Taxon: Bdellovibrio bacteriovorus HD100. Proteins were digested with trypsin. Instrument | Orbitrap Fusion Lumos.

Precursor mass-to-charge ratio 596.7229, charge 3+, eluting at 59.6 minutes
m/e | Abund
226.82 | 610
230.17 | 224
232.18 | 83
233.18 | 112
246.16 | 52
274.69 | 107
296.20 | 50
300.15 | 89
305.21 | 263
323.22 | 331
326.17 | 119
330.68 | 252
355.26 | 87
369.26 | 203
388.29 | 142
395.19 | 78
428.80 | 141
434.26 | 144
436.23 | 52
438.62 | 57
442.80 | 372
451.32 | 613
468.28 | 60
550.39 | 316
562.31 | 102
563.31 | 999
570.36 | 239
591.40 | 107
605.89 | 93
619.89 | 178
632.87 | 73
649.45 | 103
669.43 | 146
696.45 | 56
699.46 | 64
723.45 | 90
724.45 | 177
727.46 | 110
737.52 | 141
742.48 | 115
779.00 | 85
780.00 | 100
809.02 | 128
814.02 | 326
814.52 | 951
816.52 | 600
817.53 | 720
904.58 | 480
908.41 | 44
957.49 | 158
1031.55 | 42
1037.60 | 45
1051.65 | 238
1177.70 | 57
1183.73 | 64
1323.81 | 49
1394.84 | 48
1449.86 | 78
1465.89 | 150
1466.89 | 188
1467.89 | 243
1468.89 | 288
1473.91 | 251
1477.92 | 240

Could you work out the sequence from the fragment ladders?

The 3+ precursor ion, m/z 596.7229, has neutral mass 1787.147 Da.

y ions read from the C-terminal end; the starting point is water plus a proton (19.018):
y1 451.32: +432.30 = K(+304.21)
y2 550.39: +99.07 = V
y3 649.45: +99.06 = V
y? 904.58: +255.13 = an unread stretch
y? 1051.65: +147.07 = F
From the last y ion to the intact peptide (MH+): 736.50 = K(+304.21) with the terminal +304.21

That gives (+304.21)-K(+304.21)F[255.13 Da]VVK(+304.21); these steps do not settle the rest.

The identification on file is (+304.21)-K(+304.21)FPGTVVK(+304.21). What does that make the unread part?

255.13 = PGT (calculated 255.122)
Its calculated mass is 1787.149 Da, and the precursor gives 1787.147.

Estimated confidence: 0.95
Fragment ions:
  305.21 whole tag
  369.26 b1++
  442.80 b2++
  451.32 y1
  550.39 y2
  570.36 b5++
  619.89 b6++
  649.45 y3
  669.43 b7++
  737.52 b1
  904.58 y6
  1051.65 y7